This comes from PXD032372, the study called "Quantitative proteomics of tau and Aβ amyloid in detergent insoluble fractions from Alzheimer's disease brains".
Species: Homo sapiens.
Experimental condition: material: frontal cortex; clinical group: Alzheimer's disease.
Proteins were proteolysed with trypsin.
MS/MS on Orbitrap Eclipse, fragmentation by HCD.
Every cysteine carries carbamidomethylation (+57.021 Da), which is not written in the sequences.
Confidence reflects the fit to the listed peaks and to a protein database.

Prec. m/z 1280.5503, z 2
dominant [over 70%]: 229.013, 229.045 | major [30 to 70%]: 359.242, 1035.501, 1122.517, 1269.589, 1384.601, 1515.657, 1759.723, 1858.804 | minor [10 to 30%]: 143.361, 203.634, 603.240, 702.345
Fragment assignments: y(3) = 359.24; b(5) = 603.24; y(10) = 1122.52; y(11) = 1269.59; y(12) = 1384.60; y(13) = 1515.66; y(15) = 1759.72; y(16) = 1858.80
Likeliest peptide: DVLDCVVDEMDFSSMDLDDALR, high
PTMs: only the fixed ones | Chemical formula: C105H166N26O42S3 | Calculated mass: 2559.0815 Da | Share of listed intensity explained: 56% | Bonds covered: 8 of 21 | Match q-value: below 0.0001 | Protein: IQ motif and SEC7 domain-containing protein 2 (IQSEC2, Q5JU85) | Protein positions: 817-838 | Species: Homo sapiens | Observed mass: 2559.086 Da | Residues the ladder does not order: D1-C5, D8-E9, S13-D19, A20-R22